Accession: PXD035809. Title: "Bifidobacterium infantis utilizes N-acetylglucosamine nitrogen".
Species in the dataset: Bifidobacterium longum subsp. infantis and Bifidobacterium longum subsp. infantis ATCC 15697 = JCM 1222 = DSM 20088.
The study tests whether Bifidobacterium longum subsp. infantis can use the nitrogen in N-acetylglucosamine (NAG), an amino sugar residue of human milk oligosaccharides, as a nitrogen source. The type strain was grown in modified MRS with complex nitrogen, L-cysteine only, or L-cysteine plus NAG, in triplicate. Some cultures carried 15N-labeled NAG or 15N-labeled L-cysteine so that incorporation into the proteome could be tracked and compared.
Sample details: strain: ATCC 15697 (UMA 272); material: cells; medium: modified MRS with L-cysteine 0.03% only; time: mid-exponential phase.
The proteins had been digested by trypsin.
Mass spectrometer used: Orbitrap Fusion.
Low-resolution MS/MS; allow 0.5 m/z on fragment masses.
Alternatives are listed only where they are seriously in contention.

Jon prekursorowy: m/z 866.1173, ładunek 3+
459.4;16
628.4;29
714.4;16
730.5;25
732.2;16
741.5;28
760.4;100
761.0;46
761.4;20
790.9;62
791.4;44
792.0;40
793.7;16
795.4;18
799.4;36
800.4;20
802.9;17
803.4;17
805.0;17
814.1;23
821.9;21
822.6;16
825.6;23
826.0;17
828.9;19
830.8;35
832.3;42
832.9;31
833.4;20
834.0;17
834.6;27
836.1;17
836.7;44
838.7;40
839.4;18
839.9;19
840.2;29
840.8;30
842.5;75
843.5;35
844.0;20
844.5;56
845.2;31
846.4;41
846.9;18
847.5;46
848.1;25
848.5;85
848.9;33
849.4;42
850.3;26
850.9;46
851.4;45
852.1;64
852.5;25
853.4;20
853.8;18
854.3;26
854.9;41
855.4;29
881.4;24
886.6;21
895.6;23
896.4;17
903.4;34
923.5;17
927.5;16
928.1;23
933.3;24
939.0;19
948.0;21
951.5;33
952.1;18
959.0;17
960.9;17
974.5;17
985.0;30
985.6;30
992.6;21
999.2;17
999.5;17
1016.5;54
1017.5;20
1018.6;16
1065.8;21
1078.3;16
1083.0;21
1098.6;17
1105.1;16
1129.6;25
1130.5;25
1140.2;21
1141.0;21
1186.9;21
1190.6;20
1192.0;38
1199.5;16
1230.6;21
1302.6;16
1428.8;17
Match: NASDDLSTVIPVLNQAIDGWVAAAR [0.90]
Modifications: none
Molecular formula: C113H182N32O38
Calculated mass: 2595.3293 Da
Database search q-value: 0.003
Source protein: Alpha/beta hydrolase (Blon_2268, B7GNH0)
Residues: 62-86
Observed mass: 2595.330 Da
Residues whose order the peaks leave open: N1-V9, P11-I17, G19-R25
Fragment ions: 730.5 y7 | 845.2 y8 +D | 790.9 y15²⁺ | 847.5 y16²⁺ +I | 903.4 b9 | 1016.5 b10 +I | 999.5 b10-NH3 | 1105.1 b21²⁺ or y21²⁺ | 1017.5 b10 isotope